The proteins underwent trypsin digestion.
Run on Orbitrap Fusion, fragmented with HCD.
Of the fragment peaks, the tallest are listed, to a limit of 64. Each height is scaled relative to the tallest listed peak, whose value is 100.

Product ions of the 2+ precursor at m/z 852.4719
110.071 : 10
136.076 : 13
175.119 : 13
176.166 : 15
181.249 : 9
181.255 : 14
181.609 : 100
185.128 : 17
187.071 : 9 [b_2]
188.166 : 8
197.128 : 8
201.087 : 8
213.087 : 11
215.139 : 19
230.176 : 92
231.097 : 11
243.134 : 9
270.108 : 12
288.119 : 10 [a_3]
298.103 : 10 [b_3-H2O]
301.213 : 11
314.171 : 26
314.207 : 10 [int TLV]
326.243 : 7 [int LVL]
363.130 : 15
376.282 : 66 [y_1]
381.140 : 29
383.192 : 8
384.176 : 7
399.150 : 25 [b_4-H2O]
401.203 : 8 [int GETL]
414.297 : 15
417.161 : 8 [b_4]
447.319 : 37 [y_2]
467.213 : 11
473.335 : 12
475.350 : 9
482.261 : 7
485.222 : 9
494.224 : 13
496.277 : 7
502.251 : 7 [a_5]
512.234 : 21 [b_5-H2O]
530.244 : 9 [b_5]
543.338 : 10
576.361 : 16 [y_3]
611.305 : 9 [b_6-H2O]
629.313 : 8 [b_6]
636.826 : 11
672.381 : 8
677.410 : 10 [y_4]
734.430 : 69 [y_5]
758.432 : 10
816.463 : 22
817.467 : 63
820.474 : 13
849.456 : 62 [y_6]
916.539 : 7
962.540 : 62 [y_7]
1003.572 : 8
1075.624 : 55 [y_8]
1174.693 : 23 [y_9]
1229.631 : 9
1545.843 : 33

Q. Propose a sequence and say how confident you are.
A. EGETLVLLDGTEAK(+229.16)
Conf.: 0.98